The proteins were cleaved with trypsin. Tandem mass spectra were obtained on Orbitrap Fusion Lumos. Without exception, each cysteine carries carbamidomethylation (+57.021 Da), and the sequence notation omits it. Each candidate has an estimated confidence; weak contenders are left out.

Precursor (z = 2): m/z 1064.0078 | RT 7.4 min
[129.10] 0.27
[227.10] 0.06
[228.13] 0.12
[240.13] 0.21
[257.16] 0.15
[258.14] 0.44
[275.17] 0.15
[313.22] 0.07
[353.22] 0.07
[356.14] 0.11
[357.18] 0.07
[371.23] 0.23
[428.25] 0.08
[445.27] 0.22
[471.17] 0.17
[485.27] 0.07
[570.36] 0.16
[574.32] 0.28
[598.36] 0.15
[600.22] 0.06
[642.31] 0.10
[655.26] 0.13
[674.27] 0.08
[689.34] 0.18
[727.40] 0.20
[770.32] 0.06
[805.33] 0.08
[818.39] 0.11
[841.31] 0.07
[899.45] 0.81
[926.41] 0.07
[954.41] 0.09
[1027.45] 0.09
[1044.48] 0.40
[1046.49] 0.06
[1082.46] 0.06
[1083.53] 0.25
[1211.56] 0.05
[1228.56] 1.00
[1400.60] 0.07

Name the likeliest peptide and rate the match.
1) KELGGLEGDPSPEEDEGIQK - 0.99

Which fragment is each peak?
[(129.10, "y1-H2O"), (227.10, "int(PE)"), (228.13, "int(LGG)"), (240.13, "b2-H2O"), (257.16, "y2-H2O"), (258.14, "b2"), (275.17, "y2"), (353.22, "b3-H2O"), (356.14, "int(PEE)"), (357.18, "int(ELGG)"), (371.23, "b3"), (428.25, "b4"), (445.27, "y4"), (471.17, "int(PEED)"), (485.27, "b5"), (570.36, "a6"), (574.32, "y5"), (598.36, "b6"), (600.22, "int(PEEDE)"), (655.26, "int(PSPEED)"), (689.34, "y6"), (727.40, "b7"), (818.39, "y7"), (899.45, "b9"), (1027.45, "y9-NH3"), (1044.48, "y9"), (1083.53, "b11"), (1228.56, "y11"), (1400.60, "y13")]

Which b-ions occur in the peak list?
b2, b3, b4, b5, b6, b7, b9 and b11.

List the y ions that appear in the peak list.
y2, y4, y5, y6, y7, y9, y11 and y13.

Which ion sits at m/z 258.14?
Ion b2 is the peak at m/z 258.14: the first 2 residues (KE), charge 1+.

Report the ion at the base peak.
The ion at m/z 1228.56 is y11, corresponding to the last 11 residues (PSPEEDEGIQK), charge 1+.